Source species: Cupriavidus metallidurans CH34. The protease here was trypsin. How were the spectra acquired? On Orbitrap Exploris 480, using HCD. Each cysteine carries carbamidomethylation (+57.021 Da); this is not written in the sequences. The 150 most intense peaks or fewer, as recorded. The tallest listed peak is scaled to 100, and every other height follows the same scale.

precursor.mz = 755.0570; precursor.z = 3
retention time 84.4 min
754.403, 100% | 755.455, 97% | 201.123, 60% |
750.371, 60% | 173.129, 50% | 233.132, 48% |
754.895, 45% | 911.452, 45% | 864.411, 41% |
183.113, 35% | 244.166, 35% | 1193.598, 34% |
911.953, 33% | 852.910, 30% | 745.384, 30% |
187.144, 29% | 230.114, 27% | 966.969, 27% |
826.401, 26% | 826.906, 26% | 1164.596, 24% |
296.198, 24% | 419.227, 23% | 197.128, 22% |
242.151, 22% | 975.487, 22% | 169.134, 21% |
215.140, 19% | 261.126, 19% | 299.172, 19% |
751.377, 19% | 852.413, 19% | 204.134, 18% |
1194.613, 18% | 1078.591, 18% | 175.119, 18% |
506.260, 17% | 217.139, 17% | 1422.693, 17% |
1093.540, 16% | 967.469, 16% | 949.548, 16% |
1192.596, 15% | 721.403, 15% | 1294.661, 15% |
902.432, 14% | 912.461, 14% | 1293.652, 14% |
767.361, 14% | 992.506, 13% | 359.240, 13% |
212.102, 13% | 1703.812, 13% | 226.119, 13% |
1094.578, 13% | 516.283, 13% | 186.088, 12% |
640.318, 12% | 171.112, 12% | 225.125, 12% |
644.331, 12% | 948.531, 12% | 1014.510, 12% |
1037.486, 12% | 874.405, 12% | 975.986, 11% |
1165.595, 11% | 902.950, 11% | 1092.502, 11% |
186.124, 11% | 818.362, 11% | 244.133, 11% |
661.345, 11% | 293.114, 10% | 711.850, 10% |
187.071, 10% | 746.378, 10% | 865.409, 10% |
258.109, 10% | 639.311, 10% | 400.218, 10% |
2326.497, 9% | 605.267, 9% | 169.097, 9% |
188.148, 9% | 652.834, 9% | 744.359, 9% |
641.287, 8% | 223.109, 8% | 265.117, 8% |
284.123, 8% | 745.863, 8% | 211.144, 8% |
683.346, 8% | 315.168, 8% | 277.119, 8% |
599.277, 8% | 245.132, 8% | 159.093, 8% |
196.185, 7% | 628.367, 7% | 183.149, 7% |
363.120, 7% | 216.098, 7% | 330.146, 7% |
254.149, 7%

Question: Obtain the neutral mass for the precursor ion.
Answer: 2262.149 Da; that is (m/z − 1.00728) times 3.

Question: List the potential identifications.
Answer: VTLQGLTQEEATKNPFSSQGK - 0.99

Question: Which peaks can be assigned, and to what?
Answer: 204.134 (y2 +GK), 419.227 (y4 +SQ), 506.260 (y5 +S), 750.371 (y7 +PF), 864.411 (y8 +N), 992.506 (y9 +K), 1164.596 (y11 +AT), 1293.652 (y12 +E), 1422.693 (y13 +E), 711.850 (y13^2), 826.401 (y15^2 +TQ), 911.452 (y17^2 +GL), 975.487 (y18^2 +Q), 201.123 (b2 +VT), 186.124 (y2-H2O), 315.168 (y3-NH3), 767.361 (y14-NH3^2), 902.432 (y17-H2O^2), 902.950 (y17-NH3^2), 966.969 (y18-NH3^2), 183.113 (b2-H2O), 296.198 (b3-H2O), 173.129 (a2), 299.172 (int LQG), 400.218 (int TLQG), 751.377 (y7 iso1), 826.906 (y15^2 iso1), 865.409 (y8 iso1), 911.953 (y17^2 iso1), 912.461 (y17^2 iso2), 967.469 (y18-NH3^2 iso1), 975.986 (y18^2 iso1), 1165.595 (y11 iso1), 1294.661 (y12 iso1)

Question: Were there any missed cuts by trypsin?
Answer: Total missed: 1 (after K13).

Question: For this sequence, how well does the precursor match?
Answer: Calculation gives m/z 755.0570, hence an error of 0.0 ppm.

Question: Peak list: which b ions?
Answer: b2.